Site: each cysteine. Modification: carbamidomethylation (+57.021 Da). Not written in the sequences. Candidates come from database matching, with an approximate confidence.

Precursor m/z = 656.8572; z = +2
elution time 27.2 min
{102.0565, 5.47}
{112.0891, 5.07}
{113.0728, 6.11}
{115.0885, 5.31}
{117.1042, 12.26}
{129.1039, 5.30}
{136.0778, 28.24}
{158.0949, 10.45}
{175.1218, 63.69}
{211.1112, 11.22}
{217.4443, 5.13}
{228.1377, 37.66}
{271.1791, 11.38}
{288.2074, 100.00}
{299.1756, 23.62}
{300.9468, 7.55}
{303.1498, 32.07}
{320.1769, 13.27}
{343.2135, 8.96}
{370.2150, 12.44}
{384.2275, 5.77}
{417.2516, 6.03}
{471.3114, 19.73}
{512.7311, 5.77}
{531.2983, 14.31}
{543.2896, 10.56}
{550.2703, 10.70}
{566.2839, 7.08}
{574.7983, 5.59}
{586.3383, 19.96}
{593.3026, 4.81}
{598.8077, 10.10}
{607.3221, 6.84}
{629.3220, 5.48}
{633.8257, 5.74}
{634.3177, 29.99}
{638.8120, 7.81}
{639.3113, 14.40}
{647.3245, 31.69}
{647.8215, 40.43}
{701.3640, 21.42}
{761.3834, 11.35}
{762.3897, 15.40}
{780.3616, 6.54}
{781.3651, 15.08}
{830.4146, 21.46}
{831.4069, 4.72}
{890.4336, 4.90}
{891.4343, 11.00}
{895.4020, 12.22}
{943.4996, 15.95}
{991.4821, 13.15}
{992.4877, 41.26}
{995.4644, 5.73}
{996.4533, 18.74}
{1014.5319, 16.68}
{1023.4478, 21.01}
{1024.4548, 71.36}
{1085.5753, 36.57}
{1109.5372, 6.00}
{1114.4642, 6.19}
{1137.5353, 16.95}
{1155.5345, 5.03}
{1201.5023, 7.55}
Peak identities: y1 +R (175.12); y3 +PA (343.21); y4 +K (471.31); y5 +D (586.34); y6 +N[Deamidated] (701.36); y7 +E (830.41); y8 +L (943.50); y9 +A (1014.53); y10 +A (1085.58); y10++ (543.29); y11++ +Q (607.32); b2 +VQ (228.14); b3 +A (299.18); b4 +A (370.22); y1-NH3 (158.09); y11-NH3++ (598.81); b2-NH3 (211.11); a3 (271.18); internal QAAL (384.23); E immonium (102.06); R-NH3 immonium (112.09)
Peptide: VQAALEN[Deamidated]DKPAR [0.99]
Modifications: deamidation on N7; Formula: C55H93N17O20; Calculated mass: 1311.6783 Da; Share of listed intensity explained: 35%; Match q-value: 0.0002; From protein: Ribosome-binding ATPase YchF (engD, A0A1D2KFK5); Neutral mass: 1311.700 Da

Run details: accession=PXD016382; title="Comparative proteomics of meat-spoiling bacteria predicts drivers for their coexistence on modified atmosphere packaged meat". Conditions of this sample: material: bacterial cells; medium: meat simulation medium; time: exponential growth phase. The protein sample was treated with trypsin for digestion. Fragmentation: HCD; instrument: Q Exactive HF-X.